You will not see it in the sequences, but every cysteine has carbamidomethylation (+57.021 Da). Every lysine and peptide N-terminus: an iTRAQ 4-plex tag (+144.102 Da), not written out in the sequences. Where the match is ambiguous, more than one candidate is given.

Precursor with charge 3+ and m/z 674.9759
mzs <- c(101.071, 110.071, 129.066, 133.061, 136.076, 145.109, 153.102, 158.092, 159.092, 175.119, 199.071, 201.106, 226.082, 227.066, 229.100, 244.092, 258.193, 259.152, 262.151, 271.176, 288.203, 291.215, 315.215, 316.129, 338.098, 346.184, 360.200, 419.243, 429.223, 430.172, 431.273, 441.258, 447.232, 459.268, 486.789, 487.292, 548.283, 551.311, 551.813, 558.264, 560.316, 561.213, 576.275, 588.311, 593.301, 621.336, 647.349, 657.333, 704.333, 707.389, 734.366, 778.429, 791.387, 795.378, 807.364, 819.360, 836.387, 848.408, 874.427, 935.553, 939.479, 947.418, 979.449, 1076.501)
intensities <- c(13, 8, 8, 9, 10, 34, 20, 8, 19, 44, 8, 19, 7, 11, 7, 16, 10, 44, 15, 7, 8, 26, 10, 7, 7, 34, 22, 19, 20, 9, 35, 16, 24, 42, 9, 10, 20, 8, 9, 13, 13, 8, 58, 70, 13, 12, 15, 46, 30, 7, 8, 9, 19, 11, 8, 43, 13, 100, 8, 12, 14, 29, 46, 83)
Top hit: NTSEQDQPMGGWEMIR
Assignment confidence: 99%
Elemental formula: C81[13C]3H131N24[15N]O29S2
Bond coverage: 15 of 15
Protein match: Lamin-B1 (Lmnb1, P14733)
Protein's organism: Mus musculus
Observed mass: 2021.906 Da
Order taken from the database: none
Fragment ions: 101.071 Imm-Q | 145.109 cleaved tag | 158.092 y1-NH3 | 159.092 Imm-W | 175.119 y1 | 201.106 internal PM-CO | 229.100 internal PM | 244.092 internal QD | 259.152 b1 | 271.176 y2-NH3 | 288.203 y2 | 316.129 internal WE | 360.200 b2 | 419.243 y3 | 429.223 b3-H2O | 430.172 internal GGWE | 447.232 b3 | 548.283 y4 | 558.264 b4-H2O | 576.275 b4 | 704.333 b5 | 734.366 y5 | 791.387 y6 | 819.360 b6 | 848.408 y7 | 947.418 b7 | 979.449 y8 | 1076.501 y9

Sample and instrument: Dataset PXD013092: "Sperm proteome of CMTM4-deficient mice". Source species: Mus musculus. Experimental condition: material: sperm; itraq mix: Cmtm4 knockout and wild type. enzyme=trypsin. Spectra from Q Exactive.